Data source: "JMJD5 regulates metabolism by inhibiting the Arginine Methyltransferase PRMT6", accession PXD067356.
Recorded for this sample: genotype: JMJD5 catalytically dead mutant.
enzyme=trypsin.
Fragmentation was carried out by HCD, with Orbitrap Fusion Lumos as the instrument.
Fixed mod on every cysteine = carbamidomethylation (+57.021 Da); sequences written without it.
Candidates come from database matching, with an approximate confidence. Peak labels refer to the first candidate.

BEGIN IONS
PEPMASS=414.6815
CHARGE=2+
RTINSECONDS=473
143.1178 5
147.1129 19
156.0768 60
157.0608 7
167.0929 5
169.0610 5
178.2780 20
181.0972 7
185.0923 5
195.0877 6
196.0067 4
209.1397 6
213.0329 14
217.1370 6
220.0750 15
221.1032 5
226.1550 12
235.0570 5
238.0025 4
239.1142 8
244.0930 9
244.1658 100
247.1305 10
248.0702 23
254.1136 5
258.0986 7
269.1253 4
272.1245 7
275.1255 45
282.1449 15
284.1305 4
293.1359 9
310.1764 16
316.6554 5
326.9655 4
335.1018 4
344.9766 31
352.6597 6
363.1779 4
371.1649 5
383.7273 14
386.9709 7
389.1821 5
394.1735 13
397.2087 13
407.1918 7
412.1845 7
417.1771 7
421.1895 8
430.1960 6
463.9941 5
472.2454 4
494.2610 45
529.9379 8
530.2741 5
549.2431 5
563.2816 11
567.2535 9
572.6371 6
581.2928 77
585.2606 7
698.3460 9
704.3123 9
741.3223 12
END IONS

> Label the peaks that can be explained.
147.1129 y1
220.0750 a2
248.0702 b2
254.1136 internal SPS-18
272.1245 internal SPS
282.1449 y5-18(2+)
310.1764 y2
335.1018 b3
371.1649 y6(2+)
397.2087 y3
494.2610 y4
563.2816 y5-18
581.2928 y5
741.3223 y6

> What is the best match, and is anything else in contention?
SCSPSYK
Posterior probability: 0.99

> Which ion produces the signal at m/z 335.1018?
The signal at m/z 335.1018 corresponds to b3, namely the first 3 residues (SCS), charge 1+.

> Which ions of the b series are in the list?
b2 and b3.

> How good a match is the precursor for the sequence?
Calculation gives m/z 414.6815, hence an error of +0.1 ppm.